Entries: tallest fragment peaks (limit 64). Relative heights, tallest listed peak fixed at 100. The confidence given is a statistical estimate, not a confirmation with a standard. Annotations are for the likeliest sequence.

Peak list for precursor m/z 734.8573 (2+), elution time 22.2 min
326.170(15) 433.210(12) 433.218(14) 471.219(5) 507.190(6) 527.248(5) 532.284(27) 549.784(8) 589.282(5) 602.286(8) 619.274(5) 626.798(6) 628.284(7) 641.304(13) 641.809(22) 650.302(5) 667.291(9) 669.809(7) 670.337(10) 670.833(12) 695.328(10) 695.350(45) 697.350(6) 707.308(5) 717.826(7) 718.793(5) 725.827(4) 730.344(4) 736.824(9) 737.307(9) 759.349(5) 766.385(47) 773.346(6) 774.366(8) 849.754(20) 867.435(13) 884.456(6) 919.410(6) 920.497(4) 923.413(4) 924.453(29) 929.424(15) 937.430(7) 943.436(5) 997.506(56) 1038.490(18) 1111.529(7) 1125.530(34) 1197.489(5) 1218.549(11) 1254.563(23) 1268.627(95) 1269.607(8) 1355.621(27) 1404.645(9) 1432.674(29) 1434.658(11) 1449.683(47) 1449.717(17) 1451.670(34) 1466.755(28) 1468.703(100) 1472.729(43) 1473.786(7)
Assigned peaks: [(433.22, "y(4)+"), (532.28, "y(5)+ +V"), (695.35, "y(6)+ +Y"), (766.39, "y(7)+ +A"), (867.44, "y(8)+ +T"), (924.45, "y(9)+ +G"), (1038.49, "y(10)+ +N"), (1125.53, "y(11)+ +S"), (1254.56, "y(12)+ +E"), (1355.62, "y(13)+ +T"), (602.29, "b(6)+"), (774.37, "b(8)+ +TA"), (937.43, "b(9)+ +Y"), (619.27, "y(12)-NH3++"), (669.81, "y(13)-NH3++"), (326.17, "b(3)-H2O+"), (527.25, "b(5)-H2O+"), (919.41, "b(9)-H2O+"), (1468.70, "prec+")]
Best hit: ITESNGTAYVNSGR (prob. 0.99)
Elemental formula: C60H97N19O24
Theoretical neutral mass: 1467.6954 Da
Error: +3.2 ppm
Intensity explained: 40%
Cleavages seen: 10 of 13
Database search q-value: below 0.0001
Organism: Chryseobacterium nematophagum
Stretches of unproven order: N11-R14

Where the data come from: The sample originates from Chryseobacterium nematophagum. Sample details: material: culture supernatant (secreted proteins); time: overnight culture; extract: TCA precipitation. Proteolytic enzyme: trypsin. Which instrument? timsTOF HT.